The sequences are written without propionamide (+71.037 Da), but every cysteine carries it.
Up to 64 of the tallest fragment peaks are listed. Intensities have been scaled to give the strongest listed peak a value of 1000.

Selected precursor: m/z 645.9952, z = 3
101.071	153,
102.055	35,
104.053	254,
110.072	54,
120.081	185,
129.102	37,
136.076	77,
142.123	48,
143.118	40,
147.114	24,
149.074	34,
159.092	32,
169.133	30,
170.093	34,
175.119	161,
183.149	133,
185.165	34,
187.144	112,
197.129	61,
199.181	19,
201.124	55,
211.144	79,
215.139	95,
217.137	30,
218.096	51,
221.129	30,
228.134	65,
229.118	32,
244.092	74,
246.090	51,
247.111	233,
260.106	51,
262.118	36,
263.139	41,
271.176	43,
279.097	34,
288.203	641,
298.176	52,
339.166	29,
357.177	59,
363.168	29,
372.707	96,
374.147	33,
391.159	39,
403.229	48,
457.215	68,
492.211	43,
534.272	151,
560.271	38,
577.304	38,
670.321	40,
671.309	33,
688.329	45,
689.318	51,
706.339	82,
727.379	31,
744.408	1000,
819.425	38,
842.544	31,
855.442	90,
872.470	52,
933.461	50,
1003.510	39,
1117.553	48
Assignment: LTTFNEINMQPIMDLR - confident
PTMs: none
Theoretical neutral mass: 1934.9594 Da
Error: +2.3 ppm
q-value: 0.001
Precursor neutral mass: 1934.964 Da
Peptide ends: one end was not made by the enzyme
Fragment assignments: 175.119 [y1], 288.203 [y2], 403.229 [y3], 534.272 [y4], 744.408 [y6], 372.707 [y6^2+], 872.470 [y7], 1003.510 [y8], 1117.553 [y9], 215.139 [b2], 577.304 [b5], 706.339 [b6], 819.425 [b7], 933.461 [b8], 271.176 [y2-NH3], 727.379 [y6-NH3], 855.442 [y7-NH3], 197.129 [b2-H2O], 298.176 [b3-H2O], 560.271 [b5-NH3], 688.329 [b6-H2O], 689.318 [b6-NH3], 187.144 [a2], 183.149 [internal PI-CO], 201.124 [internal DL-CO], 211.144 [internal PI], 218.096 [internal NM-CO], 228.134 [internal IN], 229.118 [internal DL], 244.092 [internal NE], 246.090 [internal NM], 260.106 [internal MQ], 262.118 [internal FN], 339.166 [internal NEI-H2O], 357.177 [internal NEI], 363.168 [internal TFN], 374.147 [internal NMQ], 391.159 [internal FNE], 457.215 [internal PIMD], 492.211 [internal TFNE], 101.071 [imm Q], 102.055 [imm E], 104.053 [imm M], 120.081 [imm F]

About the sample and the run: Protease: trypsin. The instrument was Q Exactive.